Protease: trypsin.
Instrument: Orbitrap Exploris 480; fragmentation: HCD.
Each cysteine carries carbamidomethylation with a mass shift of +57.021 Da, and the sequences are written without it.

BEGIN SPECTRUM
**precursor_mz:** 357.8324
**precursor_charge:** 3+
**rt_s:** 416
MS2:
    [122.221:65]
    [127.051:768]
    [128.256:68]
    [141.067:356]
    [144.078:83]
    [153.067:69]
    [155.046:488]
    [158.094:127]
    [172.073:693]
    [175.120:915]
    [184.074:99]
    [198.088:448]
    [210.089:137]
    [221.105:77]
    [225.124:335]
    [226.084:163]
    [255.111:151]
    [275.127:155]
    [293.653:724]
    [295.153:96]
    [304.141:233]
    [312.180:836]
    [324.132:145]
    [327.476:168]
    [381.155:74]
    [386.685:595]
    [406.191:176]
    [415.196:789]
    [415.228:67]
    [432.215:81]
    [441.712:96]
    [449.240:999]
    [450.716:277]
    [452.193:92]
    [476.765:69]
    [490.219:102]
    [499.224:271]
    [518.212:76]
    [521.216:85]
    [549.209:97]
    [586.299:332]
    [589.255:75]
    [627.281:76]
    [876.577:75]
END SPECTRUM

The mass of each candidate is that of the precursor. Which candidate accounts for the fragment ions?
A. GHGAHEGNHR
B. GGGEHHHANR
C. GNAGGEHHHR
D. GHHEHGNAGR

The answer is GNAGGEHHHR, option C. Matched b and y ions by option: 3 for A, 3 for B, 10 for C and 1 for D.

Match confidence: 0.99
Matched peaks: 144.078 [a2+], 155.046 [b2-NH3+], 158.094 [y1-NH3+], 172.073 [b2+], 175.120 [y1+], 225.124 [y3++], 226.084 [b3-NH3+], 275.127 [internal HH], 293.653 [y4++], 295.153 [y2-NH3+], 312.180 [y2+], 324.132 [internal GEH], 381.155 [internal GGEH], 386.685 [y6++], 406.191 [y7-H2O++], 415.196 [y7++], 432.215 [y3-NH3+], 441.712 [y8-H2O++], 449.240 [y3+], 450.716 [y8++], 499.224 [y9-NH3++], 586.299 [y4+]